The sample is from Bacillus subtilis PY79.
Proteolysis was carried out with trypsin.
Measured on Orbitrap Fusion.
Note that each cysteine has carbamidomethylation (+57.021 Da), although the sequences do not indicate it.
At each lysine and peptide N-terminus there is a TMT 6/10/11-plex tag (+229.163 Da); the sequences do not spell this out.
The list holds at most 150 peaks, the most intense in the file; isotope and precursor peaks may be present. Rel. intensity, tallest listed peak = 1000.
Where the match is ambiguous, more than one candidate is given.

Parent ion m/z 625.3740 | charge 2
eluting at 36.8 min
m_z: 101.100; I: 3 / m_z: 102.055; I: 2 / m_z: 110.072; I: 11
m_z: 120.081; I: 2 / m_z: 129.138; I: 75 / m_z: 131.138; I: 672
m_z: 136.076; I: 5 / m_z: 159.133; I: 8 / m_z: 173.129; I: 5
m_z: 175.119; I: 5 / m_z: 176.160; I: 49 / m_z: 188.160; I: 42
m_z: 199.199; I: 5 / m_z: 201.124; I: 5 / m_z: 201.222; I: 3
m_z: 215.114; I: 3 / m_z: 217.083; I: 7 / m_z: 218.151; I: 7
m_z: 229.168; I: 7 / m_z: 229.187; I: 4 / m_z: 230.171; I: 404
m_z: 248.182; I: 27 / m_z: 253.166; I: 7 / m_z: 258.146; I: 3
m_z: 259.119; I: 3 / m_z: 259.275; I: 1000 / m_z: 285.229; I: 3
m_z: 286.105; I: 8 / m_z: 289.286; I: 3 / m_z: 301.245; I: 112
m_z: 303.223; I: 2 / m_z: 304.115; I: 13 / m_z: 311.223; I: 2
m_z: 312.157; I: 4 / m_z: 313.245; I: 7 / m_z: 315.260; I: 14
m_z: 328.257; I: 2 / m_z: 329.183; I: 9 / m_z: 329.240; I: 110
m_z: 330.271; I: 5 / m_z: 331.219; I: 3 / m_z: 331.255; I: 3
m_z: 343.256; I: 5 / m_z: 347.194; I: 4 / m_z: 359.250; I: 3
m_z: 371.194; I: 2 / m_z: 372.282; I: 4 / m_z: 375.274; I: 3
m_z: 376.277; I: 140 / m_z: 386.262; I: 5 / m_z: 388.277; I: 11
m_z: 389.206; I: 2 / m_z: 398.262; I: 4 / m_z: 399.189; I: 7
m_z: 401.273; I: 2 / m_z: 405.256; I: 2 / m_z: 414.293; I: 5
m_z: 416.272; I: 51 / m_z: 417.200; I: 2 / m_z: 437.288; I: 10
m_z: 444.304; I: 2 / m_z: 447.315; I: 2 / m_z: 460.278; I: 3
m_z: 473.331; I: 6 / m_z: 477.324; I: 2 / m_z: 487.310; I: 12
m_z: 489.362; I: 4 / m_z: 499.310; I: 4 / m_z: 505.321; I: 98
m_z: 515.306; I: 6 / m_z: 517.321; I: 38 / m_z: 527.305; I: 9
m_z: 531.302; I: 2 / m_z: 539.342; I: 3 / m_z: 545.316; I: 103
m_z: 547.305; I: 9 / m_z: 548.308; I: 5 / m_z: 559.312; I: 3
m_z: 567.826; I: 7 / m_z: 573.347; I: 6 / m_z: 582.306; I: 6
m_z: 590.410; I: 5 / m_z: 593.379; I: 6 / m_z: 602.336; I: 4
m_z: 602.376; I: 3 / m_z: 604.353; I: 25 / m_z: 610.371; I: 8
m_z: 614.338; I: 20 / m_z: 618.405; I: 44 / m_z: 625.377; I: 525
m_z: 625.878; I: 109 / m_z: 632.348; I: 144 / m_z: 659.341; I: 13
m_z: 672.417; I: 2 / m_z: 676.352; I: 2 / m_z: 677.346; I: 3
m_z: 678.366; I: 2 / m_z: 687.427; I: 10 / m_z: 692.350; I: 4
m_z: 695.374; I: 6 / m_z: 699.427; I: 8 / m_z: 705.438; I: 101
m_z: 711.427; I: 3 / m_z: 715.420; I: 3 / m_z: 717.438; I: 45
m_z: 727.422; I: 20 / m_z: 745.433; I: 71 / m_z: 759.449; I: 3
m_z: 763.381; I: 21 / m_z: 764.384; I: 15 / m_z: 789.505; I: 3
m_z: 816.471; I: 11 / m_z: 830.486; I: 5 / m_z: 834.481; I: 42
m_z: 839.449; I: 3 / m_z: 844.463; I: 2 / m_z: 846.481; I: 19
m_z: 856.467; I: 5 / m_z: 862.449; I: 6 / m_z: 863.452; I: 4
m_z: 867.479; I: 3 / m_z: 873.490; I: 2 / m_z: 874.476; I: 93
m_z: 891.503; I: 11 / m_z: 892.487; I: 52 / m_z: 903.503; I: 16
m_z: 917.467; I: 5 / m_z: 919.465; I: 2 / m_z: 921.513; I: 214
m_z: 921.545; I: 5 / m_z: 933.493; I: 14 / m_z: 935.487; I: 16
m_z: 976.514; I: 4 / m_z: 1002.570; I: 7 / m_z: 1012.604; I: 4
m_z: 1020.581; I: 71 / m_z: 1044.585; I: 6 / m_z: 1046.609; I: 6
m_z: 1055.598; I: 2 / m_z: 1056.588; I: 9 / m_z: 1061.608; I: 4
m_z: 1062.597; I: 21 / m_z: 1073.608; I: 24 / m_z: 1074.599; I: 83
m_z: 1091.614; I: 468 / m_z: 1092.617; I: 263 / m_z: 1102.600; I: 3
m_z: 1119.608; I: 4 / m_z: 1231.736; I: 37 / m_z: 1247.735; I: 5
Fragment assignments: 376.277 -> y1, 505.321 -> y2, 618.405 -> y3, 705.438 -> y4, 834.481 -> y5, 921.513 -> y6, 329.240 -> b1, 416.272 -> b2, 545.316 -> b3, 632.348 -> b4, 745.433 -> b5, 874.476 -> b6, 359.250 -> y1-17, 487.310 -> y2-18, 687.427 -> y4-18, 816.471 -> y5-18, 903.503 -> y6-18, 398.262 -> b2-18, 527.305 -> b3-18, 614.338 -> b4-18, 727.422 -> b5-18, 856.467 -> b6-18, 301.245 -> a1, 388.277 -> a2, 517.321 -> a3, 604.353 -> a4, 717.438 -> a5, 846.481 -> a6, 625.377 -> precursor^2+, 286.105 -> internal SES-18, 304.115 -> internal SES, 417.200 -> internal SESI, 102.055 -> imm. E, 230.171 -> tag ion, 129.138 -> reporter ion, 131.138 -> reporter ion, 625.878 -> precursor^2+ iso1
ID: VSESIEK
Confidence: very strong, 99%
Mods: only the fixed ones | Molecular formula: C49[13C]8H98N10[15N]2O18 | Error: +0.3 ppm | Bonds covered: 6 of 6 | Protein match: Acetoin:2,6-dichlorophenolindophenol oxidoreductase subunit alpha (acoA, O31404) | Organism: Bacillus subtilis | Residues the ladder does not order: none